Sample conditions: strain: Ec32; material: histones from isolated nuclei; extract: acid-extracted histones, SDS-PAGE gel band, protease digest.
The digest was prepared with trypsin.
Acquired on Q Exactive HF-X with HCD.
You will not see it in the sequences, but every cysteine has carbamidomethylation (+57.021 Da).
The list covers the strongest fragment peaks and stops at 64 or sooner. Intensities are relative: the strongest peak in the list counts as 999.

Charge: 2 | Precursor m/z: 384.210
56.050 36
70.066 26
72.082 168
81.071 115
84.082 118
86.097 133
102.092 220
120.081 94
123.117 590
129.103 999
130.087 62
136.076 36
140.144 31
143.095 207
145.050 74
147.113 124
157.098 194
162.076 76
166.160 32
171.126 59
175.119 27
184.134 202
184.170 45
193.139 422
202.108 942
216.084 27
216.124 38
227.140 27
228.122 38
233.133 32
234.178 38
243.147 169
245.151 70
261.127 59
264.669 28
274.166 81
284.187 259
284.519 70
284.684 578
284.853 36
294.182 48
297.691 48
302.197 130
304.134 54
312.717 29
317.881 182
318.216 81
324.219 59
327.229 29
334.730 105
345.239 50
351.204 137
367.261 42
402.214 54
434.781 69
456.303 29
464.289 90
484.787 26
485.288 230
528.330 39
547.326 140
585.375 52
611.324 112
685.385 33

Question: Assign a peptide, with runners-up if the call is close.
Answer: GVM[Oxidation]LGFK (almost certain)

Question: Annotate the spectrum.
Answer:
72.082: immonium V
84.082: immonium K-NH3
86.097: immonium L/I
120.081: immonium F
129.103: a2
130.087: y1-NH3
147.113: y1
157.098: b2
294.182: y2
304.134: b3
351.204: y3
464.289: y4
547.326: y5-CH4SO
611.324: y5

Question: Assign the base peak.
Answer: Identity of m/z 129.103: a2 - the first 2 residues (GV), charge 1+, minus CO.

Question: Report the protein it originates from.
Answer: Ribosomal protein L35 (Esi_0391_0021, D7G033), residues 60 to 66.

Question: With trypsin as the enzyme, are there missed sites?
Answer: No, none.